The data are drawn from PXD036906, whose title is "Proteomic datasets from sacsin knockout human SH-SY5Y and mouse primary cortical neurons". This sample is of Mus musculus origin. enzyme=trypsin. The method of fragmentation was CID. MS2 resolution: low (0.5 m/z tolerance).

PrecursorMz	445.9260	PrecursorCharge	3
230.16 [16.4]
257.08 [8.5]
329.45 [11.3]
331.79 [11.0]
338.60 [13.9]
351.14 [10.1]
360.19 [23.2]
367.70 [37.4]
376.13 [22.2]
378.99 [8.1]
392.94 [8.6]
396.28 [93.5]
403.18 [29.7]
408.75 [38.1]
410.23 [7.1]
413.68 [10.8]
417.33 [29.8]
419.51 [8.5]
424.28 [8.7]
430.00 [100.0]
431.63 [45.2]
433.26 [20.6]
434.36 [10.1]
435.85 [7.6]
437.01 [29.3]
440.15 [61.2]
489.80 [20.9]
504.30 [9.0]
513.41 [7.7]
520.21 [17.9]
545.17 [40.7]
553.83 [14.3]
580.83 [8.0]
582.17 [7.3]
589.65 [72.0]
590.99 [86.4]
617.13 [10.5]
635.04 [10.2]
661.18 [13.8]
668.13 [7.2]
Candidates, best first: {"(tmt)-VTDRDSGK(tmt)": "99%"}
Modified residues: a TMT 6/10/11-plex tag on the N-terminus and a TMT 6/10/11-plex tag on K8
Calculated mass: 1334.7560 Da
Backbone bonds with an ion: 7 of 7
Source protein: Protocadherin 17 (Pcdh17, Q5HZI5)
Organism: Mus musculus
Neutral mass: 1334.756 Da
Fragment annotation:
  351.14 b_4++
  376.13 y_1
  396.28 y_5++
  408.75 b_5++
  430.00 b_2
  433.26 y_2
  440.15 precursor-H2O+++
  504.30 y_7++
  520.21 y_3
  545.17 b_3